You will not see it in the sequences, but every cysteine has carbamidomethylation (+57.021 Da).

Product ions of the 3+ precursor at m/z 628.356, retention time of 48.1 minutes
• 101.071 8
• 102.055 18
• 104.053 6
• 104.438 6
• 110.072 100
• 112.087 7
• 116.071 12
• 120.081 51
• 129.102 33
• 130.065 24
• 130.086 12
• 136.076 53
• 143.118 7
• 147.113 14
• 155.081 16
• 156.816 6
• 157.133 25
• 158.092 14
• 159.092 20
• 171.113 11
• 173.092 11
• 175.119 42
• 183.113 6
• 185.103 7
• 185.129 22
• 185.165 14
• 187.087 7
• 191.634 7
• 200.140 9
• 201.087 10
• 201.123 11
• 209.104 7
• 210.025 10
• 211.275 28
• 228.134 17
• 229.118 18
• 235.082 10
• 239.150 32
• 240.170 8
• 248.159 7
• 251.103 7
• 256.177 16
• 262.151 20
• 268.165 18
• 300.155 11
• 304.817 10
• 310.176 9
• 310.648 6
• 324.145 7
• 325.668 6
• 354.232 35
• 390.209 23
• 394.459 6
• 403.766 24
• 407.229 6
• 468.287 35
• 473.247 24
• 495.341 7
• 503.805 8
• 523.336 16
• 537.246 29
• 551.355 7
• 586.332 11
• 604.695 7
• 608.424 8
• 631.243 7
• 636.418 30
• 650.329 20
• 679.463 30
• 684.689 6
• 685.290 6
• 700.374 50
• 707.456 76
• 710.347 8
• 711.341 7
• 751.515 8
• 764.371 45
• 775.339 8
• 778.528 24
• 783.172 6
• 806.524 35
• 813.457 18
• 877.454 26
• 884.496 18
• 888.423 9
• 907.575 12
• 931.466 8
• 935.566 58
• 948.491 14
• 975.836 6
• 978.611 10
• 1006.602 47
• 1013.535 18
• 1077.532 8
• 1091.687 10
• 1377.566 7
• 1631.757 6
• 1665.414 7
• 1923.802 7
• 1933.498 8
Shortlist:
- VRPGILAVEALNLM[Oxidation]QSR (99%)
Molecular formula: C81H143N25O24S; Monoisotopic mass: 1882.0459 Da; Bonds covered: 13 of 16; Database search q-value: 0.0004; Protein: Arabinose 5-phosphate isomerase KdsD (kdsD, Q8X9J0)
Assignments: 707.456 is b(7); 935.566 is b(9); 120.081 is b(2)-NH3(2+); 700.374 is y(6)-CH4SO; 1006.602 is b(10); 764.371 is y(6); 175.119 is y(1); 468.287 is b(9)(2+); 354.232 is b(7)(2+); 806.524 is b(8); 239.150 is b(2)-NH3; 636.418 is b(6); 679.463 is a(7); 537.246 is y(4); 877.454 is y(7); 157.133 is internal LA-CO; 778.528 is a(8); 403.766 is b(8)(2+); 473.247 is y(4)-CH4SO; 390.209 is y(3); 185.129 is internal LA; 262.151 is y(2); 650.329 is y(5); 229.118 is internal VE; 102.055 is imm E; 268.165 is internal PGI; 884.496 is y(8)-CH4SO; 813.457 is y(7)-CH4SO; 1013.535 is y(9)-CH4SO; 228.134 is internal LN; 523.336 is b(5); 256.177 is b(2); 155.081 is internal PG; 948.491 is y(8); 158.092 is y(1)-NH3; 907.575 is a(9); 586.332 is y(5)-CH4SO; 173.092 is internal EA-CO; 201.123 is internal VE-CO; 300.155 is internal AVE; 171.113 is internal GI; 978.611 is a(10); 201.087 is internal EA; 200.140 is internal LN-CO; 1077.532 is y(9); 503.805 is b(10)(2+); 931.466 is y(8)-NH3; 608.424 is a(6); 101.071 is imm Q; 143.118 is internal GI-CO; 112.087 is imm R-NH3; 551.355 is internal PGILAV; 495.341 is a(5); 325.668 is y(5)(2+); 104.053 is imm M

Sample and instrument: The sample was sourced from Escherichia coli. Sample details: strain: K-12 BW25113; material: cell lysate (soluble high molecular weight proteome); treatment: crosslinked with disuccinimidyl suberate; extract: SEC fractions pooled, SCX and hSAX fractionation; fraction: SCX 18, hSAX 10. For digestion, trypsin was used. Measured on Q Exactive.